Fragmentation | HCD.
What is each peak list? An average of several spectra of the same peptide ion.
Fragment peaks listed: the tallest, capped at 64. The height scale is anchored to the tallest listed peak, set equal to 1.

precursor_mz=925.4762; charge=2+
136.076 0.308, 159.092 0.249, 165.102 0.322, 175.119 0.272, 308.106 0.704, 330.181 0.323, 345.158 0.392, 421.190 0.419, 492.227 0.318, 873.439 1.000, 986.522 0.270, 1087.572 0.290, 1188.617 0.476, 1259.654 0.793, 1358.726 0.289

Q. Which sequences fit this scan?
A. FC(cam)LAVATTLPGYLHMR [99%]

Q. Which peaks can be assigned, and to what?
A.
136.076,imm Y
175.119,y1
308.106,b2
345.158,internal C(cam)LA
421.190,b3
492.227,b4
873.439,y7
986.522,y8
1087.572,y9
1188.617,y10
1259.654,y11
1358.726,y12